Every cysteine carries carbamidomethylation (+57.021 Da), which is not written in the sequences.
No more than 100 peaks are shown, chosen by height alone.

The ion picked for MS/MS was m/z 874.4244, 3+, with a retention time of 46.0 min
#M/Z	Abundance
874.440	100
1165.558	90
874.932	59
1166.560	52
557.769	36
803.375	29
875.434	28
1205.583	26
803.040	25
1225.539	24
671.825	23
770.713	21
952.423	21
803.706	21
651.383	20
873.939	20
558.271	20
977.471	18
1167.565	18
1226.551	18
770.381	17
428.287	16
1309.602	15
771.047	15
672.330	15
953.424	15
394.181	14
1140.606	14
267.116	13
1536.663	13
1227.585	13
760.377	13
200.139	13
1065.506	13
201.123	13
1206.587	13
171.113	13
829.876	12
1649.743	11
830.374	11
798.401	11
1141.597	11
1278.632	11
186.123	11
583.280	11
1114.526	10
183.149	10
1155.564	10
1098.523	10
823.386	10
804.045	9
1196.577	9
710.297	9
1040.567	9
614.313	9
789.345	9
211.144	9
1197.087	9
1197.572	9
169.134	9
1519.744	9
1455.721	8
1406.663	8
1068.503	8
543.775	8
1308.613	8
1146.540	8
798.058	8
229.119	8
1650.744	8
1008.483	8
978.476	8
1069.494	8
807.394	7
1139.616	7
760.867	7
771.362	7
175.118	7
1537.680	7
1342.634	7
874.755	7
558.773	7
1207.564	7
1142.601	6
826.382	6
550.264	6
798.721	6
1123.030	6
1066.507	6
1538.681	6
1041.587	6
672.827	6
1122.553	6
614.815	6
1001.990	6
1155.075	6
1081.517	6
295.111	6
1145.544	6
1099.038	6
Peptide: VEPVGHADTGLEHIPNFSLDDMVK picked at isotope +1
Probability correct: 0.80
Peak labels: 1165.558 y10, 1166.560 y10 M+1, 1205.583 b12, 671.825 b13^2, 1167.565 y10 M+2, 672.330 b13^2 M+1, 201.123 a2, 1206.587 b12 M+1, 1278.632 y11, 583.280 y10^2, 1098.523 y20^2, 1196.577 y22^2, 1197.087 y22^2 M+1, 1455.721 b14, 1068.503 y9, 798.058 y22^3, 229.119 b2, 807.394 y7, 1342.634 b13, 672.827 b13^2 M+2, 1122.553 b21^2

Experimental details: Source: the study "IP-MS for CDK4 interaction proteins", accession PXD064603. The sample was prepared from Homo sapiens. The sample: strain: HEK-293T; material: cells; genotype: Flag-CDK4 overexpression; treatment: anti-Flag immunoprecipitation; time: 48 h after transfection; extract: Flag M2-agarose pull-down, SDS-PAGE. Peptides were generated by digestion with trypsin. MS2 spectra: HCD, acquired on Orbitrap Fusion Lumos.